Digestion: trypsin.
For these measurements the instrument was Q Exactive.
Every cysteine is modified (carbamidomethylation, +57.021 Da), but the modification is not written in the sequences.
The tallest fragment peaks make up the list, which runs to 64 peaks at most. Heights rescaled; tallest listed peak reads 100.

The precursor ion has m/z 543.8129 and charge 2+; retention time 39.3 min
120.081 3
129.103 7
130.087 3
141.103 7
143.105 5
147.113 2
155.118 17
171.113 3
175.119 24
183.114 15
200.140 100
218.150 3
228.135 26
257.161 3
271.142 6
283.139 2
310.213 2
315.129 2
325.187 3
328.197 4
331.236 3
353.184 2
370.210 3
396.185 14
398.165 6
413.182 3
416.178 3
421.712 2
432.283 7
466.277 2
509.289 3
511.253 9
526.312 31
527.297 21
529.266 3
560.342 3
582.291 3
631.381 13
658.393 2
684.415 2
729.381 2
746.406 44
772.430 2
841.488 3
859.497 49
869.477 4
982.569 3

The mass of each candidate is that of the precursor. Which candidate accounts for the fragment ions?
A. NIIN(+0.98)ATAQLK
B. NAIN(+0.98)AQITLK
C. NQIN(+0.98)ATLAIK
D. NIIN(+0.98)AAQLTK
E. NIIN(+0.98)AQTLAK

E (NIIN(+0.98)AQTLAK). b and y ions matched to peaks: 6 for A, 1 for B, 2 for C, 6 for D and 10 for E.

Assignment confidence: 0.99
Fragment assignments: 147.113 y1; 218.150 y2; 331.236 y3; 432.283 y4; 560.342 y5; 631.381 y6; 746.406 y7; 859.497 y8; 228.135 b2; 869.477 b8; 129.103 y1-18; 130.087 y1-17; 729.381 y7-17; 841.488 y8-18; 200.140 a2; 315.129 internal-N(+0.98)AQ; 416.178 internal-N(+0.98)AQT